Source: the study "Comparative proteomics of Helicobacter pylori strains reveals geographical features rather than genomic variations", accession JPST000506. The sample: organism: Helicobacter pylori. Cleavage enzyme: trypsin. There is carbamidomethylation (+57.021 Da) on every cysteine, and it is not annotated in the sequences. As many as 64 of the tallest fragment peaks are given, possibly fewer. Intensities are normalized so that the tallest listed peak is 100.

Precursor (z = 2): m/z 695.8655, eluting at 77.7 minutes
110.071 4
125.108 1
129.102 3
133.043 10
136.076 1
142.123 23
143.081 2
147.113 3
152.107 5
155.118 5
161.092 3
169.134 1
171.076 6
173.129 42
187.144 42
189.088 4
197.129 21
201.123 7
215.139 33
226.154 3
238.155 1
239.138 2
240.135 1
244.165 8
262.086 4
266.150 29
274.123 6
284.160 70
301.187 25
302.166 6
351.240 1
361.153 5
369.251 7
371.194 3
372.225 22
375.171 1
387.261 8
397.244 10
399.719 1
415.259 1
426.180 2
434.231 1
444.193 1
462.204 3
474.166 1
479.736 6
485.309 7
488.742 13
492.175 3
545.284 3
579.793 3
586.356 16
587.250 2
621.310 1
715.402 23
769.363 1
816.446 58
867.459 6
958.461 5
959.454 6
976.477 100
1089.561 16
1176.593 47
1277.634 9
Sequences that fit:
1. ITSICTETIAGPK (prob. 0.99)
PTMs: only the fixed ones; Elemental formula: C59H103N15O21S; Monoisotopic mass: 1389.7174 Da; Precursor mass error: -0.7 ppm; Measured neutral mass: 1389.716 Da
Peak identities:
147.113  y1 +K
244.165  y2 +P
301.187  y3 +G
372.225  y4 +A
485.309  y5 +I
586.356  y6 +T
715.402  y7 +E
816.446  y8 +T
976.477  y9 +C
488.742  y9^2
1089.561  y10 +I
545.284  y10^2
1176.593  y11 +S
1277.634  y12 +T
215.139  b2 +IT
415.259  b4 +SI
129.102  y1-H2O
226.154  y2-H2O
399.719  y8-H2O^2
958.461  y9-H2O
959.454  y9-NH3
479.736  y9-H2O^2
579.793  y11-H2O^2
197.129  b2-H2O
284.160  b3-H2O
397.244  b4-H2O
187.144  a2
387.261  a4
161.092  int TS-CO
171.076  int TS-H2O
173.129  int SI-CO
189.088  int TS
201.123  int SI
262.086  int CT
274.123  int IC
361.153  int SIC
375.171  int ICT
462.204  int TSIC
492.175  int CTET
133.043  immonium C(cam)